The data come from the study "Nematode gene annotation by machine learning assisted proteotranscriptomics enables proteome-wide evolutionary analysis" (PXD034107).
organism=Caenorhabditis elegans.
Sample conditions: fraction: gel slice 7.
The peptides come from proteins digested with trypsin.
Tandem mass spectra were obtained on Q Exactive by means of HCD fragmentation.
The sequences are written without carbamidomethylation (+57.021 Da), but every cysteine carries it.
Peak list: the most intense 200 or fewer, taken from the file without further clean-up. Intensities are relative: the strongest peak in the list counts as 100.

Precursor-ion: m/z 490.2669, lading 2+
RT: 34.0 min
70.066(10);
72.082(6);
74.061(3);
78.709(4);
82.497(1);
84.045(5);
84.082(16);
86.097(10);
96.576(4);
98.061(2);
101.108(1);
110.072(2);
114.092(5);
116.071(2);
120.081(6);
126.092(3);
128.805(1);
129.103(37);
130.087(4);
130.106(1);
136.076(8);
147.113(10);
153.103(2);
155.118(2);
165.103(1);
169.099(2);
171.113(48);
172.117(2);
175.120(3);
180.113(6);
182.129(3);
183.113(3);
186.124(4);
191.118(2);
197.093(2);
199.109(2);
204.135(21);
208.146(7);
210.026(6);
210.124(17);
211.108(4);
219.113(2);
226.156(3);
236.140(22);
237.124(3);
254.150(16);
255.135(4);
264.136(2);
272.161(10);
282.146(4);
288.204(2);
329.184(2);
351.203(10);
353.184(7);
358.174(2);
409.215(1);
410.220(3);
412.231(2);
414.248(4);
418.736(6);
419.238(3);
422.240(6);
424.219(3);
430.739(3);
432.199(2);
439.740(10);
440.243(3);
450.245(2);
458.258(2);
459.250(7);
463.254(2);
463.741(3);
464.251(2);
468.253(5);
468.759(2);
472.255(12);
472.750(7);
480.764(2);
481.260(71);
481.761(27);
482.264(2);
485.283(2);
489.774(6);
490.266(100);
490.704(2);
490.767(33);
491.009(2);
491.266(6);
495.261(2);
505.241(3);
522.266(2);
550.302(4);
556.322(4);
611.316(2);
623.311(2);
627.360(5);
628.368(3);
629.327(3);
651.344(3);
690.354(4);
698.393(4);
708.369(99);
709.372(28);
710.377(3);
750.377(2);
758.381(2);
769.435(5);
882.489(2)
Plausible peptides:
#1 [Acetyl]-TKGTQAFGK | near certain
Mods: acetylation on the N-terminus
Formula: C43H70N12O14
Share of listed intensity explained: 63%
Precursor neutral mass: 978.519 Da
Stretches of unproven order: none
Fragment matches: y1 (147.113), y2 (204.135), y3 (351.203), y4 (422.240), y5 (550.302), y6 (651.344), y7 (708.369), y8^2 (418.736), b2 (272.161), b3 (329.184), b6 (629.327), y1-H2O (129.103), y1-NH3 (130.087), y2-H2O (186.124), y7-H2O (690.354), y8-NH3^2 (410.220), b2-H2O (254.150), b2-NH3 (255.135), b6-H2O (611.316), b7-H2O (758.381), a1 (116.071), prec-H2O^2 (481.260), prec^2 (490.266), int. AF-CO (191.118), int. AF (219.113), int. GTQA (358.174), Imm-T (74.061), Imm-Q-NH3 (84.045), Imm-K-NH3 (84.082), Imm-K (101.108), Imm-F (120.081), y1-H2O M+1 (130.106), y8^2 M+1 (419.238), prec-H2O^2 M+1 (481.761), prec-H2O^2 M+2 (482.264), prec^2 M+1 (490.767), prec^2 M+2 (491.266), y7 M+1 (709.372), y7 M+2 (710.377)